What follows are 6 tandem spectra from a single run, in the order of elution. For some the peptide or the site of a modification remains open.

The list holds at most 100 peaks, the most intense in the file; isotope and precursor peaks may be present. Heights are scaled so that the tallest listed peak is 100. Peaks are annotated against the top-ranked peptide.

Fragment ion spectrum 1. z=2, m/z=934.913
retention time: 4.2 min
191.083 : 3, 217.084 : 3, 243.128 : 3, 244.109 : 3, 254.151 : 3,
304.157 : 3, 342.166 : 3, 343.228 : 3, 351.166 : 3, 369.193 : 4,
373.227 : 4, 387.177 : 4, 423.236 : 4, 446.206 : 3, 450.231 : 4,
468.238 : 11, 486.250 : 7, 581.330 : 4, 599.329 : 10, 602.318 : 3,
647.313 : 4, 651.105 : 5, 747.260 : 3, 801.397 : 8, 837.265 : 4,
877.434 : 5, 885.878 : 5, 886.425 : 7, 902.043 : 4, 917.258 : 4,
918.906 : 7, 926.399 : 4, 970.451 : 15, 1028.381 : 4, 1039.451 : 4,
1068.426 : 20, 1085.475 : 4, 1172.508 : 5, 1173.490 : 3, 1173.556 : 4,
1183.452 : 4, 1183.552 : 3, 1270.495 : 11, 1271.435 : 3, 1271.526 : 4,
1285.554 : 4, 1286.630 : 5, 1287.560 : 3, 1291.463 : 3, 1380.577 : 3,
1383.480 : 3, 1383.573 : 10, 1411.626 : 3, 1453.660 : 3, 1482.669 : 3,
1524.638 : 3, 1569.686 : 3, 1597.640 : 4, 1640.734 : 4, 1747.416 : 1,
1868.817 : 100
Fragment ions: precursor 1868.82, y10 1068.43, y10-H3PO4 970.45, b5-H2O 468.24, y12 1270.50, y13 1383.57, b6 599.33, b8 801.40, b5 486.25, y12-H3PO4 1172.51, b16 1597.64, y16 1640.73, b6-H2O 581.33, y11-H3PO4 1085.48, y11 1183.45, precursor-NH3(2+) 926.40, y15 1569.69, y14 1482.67
Best candidate: EVASVISDPASSSGET[Phospho]PR
Chance of being right: 50%
Could also be: EVASVISDPASS[Phospho]SGETPR - 15%; EVASVISDPASSS[Phospho]GETPR - 10%; EVASVISDPAS[Phospho]SSGETPR - 10%

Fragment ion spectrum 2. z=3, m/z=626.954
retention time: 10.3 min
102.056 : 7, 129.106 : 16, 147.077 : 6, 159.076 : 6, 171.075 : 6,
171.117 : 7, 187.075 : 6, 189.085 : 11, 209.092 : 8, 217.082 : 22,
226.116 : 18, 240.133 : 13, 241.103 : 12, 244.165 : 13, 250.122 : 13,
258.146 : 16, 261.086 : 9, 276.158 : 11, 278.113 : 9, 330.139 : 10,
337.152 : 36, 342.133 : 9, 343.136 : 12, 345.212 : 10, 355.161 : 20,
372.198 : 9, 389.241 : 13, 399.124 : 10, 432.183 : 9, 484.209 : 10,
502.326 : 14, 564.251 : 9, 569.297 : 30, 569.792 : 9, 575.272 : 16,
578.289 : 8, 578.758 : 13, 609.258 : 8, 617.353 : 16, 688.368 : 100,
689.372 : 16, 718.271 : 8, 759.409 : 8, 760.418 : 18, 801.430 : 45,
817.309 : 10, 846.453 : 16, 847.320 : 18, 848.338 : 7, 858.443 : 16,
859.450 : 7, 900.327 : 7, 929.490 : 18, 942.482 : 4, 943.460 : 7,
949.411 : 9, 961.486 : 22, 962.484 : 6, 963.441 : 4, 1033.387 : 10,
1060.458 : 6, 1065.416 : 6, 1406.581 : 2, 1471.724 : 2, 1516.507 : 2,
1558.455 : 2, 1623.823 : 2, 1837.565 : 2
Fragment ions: y9 961.49, b2 217.08, b7 847.32, y8 846.45, y5 617.35, y2-H2O 258.15, y4 502.33, y3 389.24, a2 189.09, y2 276.16, b9 1033.39, y9-H2O 943.46, immonium E 102.06, y9 isotope 962.48
Best candidate: SEEKDEEADSAADLLEK
Chance of being right: 99%

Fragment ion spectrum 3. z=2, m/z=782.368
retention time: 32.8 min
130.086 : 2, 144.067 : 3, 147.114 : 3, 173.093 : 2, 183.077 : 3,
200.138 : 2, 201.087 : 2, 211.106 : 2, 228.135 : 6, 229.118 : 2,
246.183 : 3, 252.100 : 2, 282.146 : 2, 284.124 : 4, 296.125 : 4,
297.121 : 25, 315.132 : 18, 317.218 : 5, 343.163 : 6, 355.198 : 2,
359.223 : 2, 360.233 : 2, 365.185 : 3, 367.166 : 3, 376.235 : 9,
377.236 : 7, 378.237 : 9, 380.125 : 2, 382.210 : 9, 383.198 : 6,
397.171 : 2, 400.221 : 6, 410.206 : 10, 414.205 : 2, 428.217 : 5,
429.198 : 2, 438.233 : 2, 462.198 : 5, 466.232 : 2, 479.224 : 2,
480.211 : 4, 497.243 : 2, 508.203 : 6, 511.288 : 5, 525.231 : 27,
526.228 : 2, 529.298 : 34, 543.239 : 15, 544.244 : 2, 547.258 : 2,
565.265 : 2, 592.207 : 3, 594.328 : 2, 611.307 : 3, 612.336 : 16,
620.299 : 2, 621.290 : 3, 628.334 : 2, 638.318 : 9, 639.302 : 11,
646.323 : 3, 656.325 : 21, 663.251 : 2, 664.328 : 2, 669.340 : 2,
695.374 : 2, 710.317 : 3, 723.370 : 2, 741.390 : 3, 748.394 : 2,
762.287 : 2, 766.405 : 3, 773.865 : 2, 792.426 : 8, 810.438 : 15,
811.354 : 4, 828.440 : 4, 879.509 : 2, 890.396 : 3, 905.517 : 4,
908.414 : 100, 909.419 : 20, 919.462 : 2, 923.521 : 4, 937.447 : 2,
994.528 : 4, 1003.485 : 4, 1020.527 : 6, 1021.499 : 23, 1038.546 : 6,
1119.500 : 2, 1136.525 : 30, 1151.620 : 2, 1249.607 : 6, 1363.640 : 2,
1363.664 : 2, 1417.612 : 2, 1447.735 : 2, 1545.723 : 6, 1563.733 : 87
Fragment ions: y8 908.41, precursor 1563.73, y5 529.30, y10 1136.53, b5-H2O 525.23, b3-H2O 297.12, y9 1021.50, b6 656.33, y8 isotope 909.42, b3 315.13, y6-H3PO4 612.34, b5 543.24, y8-H3PO4 810.44, b6-NH3 639.30, b4-H2O 410.21, b6-H2O 638.32, int(NL) 228.14, int(NLD) 343.16, a4 400.22, y11 1249.61, y10-H3PO4 1038.55, y3 317.22, b4 428.22, y5-H2O 511.29, y9-H2O 1003.49, y9-H3PO4 923.52, y7 811.35, int(PDA) 284.12, y6 710.32, b2-H2O 183.08, y8-H2O 890.40, y1 147.11, y2 246.18, a6 628.33, b2 201.09, a2 173.09, int(LD) 229.12, y12 1363.64, y10-NH3 1119.50, precursor-NH3(2+) 773.87, b13 1417.61, int(NL-CO) 200.14, b9-H3PO4 937.45, b5 isotope 544.24, y11-H3PO4 1151.62, y1-NH3 130.09, y7-H2O(2+) 397.17
Best candidate: EANLDLPTT[Phospho]PDAVK
Chance of being right: 99%

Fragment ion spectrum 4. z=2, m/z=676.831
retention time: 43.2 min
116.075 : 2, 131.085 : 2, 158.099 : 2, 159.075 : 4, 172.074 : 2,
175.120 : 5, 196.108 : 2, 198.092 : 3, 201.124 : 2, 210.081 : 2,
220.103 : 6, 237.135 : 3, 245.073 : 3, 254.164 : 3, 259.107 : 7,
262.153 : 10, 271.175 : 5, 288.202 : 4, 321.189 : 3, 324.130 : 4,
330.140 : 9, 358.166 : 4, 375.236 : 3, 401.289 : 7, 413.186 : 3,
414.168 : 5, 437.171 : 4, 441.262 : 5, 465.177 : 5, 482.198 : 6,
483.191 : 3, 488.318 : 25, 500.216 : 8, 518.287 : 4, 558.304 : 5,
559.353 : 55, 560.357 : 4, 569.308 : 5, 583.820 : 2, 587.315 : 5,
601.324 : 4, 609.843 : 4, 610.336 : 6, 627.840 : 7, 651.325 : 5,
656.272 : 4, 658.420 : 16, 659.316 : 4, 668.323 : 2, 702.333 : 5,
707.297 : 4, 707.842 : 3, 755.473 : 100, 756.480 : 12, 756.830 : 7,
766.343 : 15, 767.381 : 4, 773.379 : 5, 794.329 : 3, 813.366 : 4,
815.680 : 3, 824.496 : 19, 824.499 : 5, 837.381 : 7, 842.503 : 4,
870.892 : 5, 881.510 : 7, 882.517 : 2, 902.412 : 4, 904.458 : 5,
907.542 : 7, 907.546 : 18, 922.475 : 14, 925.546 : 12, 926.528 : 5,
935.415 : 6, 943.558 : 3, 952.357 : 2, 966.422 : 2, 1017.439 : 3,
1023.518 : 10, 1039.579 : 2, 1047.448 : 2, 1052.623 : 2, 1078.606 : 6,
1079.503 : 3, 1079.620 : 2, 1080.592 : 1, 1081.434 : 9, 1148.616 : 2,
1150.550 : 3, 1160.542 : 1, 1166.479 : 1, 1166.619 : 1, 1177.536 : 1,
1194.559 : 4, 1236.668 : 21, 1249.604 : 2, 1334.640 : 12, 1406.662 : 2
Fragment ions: y7 755.47, y5 559.35, y4 488.32, y6 658.42, y8 922.48, y9-H3PO4 925.55, y7 isotope 756.48, y9 1023.52, b4 330.14, b6-H3PO4 500.22, y3 401.29, precursor-H3PO4(2+) 627.84, y1 175.12, y8-H2O 904.46, y2-NH3 271.18, b5-NH3 414.17, y8-H3PO4 824.50, b2 159.08, y5 isotope 560.36, y2 288.20, b10 952.36, int(SL) 201.12, y10-H3PO4 1039.58, precursor-NH3(2+) 668.32, b11-H2O 1047.45, b12-H2O 1160.54
Best candidate: ASGNTS[Phospho]PVASLLR
Chance of being right: 98%

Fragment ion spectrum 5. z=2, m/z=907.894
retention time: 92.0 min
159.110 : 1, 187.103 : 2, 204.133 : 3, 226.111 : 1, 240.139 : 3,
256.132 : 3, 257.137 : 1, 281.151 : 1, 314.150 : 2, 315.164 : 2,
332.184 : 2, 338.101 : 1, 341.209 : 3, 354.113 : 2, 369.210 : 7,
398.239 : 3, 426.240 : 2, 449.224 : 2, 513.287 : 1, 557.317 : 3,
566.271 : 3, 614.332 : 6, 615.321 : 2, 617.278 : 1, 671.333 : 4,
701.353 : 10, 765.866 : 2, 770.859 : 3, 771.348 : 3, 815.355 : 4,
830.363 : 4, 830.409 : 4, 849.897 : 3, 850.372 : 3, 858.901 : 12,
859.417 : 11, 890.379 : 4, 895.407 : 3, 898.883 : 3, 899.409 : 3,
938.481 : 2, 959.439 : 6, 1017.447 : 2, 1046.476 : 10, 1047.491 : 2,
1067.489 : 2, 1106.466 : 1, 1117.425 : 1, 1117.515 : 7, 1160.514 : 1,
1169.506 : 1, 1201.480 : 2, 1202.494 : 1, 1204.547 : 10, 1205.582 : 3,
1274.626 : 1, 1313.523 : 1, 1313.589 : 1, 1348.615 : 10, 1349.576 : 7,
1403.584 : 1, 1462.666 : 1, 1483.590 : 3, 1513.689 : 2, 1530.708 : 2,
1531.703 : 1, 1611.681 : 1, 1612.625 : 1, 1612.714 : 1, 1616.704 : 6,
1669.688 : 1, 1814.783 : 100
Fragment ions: precursor 1814.78, precursor-H3PO4(2+) 858.90, y10 1046.48, y14 1348.62, y7 701.35, y12 1204.55, y11 1117.52, b4-H3PO4 369.21, y9 959.44, y6 614.33, b8-H3PO4 671.33, y8 830.41, b3-H3PO4 256.13, y2 204.13, precursor-H2O(2+) 898.88, b15 1483.59, b5-H3PO4 426.24, y3-NH3 315.16, b3 354.11, y16-H3PO4(2+) 765.87, b16-H3PO4 1513.69, b12 1201.48, y16-H3PO4 1530.71, b13-H3PO4 1160.51, a2 159.11, b3-H3PO4 isotope 257.14, b16 1611.68, b12 isotope 1202.49, y16-H3PO4 isotope 1531.70
Best candidate: SVS[Phospho]LGSSASEESGPQQGK
Chance of being right: 75%
Could also be: S[Phospho]VSLGSSASEESGPQQGK - 20%

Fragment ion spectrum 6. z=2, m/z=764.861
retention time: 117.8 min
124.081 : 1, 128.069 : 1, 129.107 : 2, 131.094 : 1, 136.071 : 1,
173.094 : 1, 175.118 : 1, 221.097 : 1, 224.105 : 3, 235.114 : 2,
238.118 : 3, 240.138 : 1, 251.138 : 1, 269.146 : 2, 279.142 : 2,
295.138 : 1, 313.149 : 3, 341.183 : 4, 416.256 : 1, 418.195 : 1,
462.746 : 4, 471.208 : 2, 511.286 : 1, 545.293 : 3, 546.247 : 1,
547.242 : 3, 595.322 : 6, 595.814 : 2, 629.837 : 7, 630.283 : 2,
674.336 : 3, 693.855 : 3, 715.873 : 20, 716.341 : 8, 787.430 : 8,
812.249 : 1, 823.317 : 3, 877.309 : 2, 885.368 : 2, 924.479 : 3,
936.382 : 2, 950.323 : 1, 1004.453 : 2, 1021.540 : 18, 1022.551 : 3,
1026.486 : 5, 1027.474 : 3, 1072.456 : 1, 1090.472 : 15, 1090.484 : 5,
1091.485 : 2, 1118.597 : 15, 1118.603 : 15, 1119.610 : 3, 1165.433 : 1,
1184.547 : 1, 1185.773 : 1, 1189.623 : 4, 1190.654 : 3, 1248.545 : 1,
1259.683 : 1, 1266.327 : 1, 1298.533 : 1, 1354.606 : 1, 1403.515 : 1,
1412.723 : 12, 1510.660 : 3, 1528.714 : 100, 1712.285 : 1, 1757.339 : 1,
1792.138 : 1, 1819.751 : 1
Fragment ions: precursor 1528.71, precursor-H3PO4(2+) 715.87, y8 1021.54, y9 1118.60, y6 787.43, y11-H3PO4(2+) 629.84, y10(2+) 595.32, y10 1189.62, y7(2+) 462.75, y8 isotope 1022.55, y5 674.34, y7 924.48, b4-H3PO4 313.15, y4 545.29, b2 173.09, y1 175.12, y3 416.26, b12 1354.61
Best candidate: ATS[Phospho]APPHLEELQR
Chance of being right: 98%

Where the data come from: Sample details: organism: Physcomitrella patens. Digestion: trypsin. MS instrument: TripleTOF 5600.